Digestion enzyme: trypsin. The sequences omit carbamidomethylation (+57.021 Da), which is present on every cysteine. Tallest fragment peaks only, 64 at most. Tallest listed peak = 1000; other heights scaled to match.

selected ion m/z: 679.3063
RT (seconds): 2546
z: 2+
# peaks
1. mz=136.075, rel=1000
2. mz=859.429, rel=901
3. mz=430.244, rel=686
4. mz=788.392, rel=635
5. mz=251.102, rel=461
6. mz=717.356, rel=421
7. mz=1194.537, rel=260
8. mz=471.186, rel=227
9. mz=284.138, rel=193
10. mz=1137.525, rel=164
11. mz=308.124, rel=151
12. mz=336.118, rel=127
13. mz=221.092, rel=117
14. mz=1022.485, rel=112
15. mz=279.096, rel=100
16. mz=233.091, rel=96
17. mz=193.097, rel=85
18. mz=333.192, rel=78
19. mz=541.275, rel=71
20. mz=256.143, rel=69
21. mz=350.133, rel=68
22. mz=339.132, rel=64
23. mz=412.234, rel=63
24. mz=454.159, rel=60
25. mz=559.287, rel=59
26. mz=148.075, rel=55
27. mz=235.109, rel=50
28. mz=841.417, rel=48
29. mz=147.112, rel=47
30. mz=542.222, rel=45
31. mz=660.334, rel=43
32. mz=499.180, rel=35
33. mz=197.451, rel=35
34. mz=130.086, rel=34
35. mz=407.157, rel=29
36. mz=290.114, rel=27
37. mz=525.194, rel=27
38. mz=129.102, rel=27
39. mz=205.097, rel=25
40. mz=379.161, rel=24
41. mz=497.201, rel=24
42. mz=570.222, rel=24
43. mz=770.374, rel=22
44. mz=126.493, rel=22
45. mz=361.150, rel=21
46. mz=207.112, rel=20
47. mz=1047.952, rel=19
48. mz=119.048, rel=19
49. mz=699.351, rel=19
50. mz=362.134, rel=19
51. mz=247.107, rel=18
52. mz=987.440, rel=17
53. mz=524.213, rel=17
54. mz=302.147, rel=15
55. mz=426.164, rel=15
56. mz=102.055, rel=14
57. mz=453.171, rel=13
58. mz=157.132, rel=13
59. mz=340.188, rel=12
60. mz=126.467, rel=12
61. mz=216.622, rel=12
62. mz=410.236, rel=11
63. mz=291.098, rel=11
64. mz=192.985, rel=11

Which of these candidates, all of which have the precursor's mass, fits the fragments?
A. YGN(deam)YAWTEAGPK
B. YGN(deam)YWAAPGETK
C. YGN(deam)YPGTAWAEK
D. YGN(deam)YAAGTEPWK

The peptide is YGN(deam)YAAGTEPWK (D). Counting the matched b and y ions gives 10 for A, 8 for B, 8 for C and 15 for D.

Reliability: high, 99%
Fragment matches:
102.06 → Imm-E
129.10 → y1-18
130.09 → y1-17
136.08 → Imm-Y
147.11 → y1
193.10 → a2
207.11 → int(YA-28)
221.09 → b2
235.11 → int(YA)
251.10 → int(N(deam)Y-28)
256.14 → int(PW-28)
279.10 → int(N(deam)Y)
284.14 → int(PW)
308.12 → a3
333.19 → y2
336.12 → b3
350.13 → int(N(deam)YA)
407.16 → int(GN(deam)YA)
412.23 → y3-18
430.24 → y3
471.19 → a4
499.18 → b4
541.28 → y4-18
542.22 → a5
559.29 → y4
570.22 → b5
660.33 → y5
699.35 → y6-18
717.36 → y6
788.39 → y7
841.42 → y8-18
859.43 → y8
1022.49 → y9
1137.53 → y10
1194.54 → y11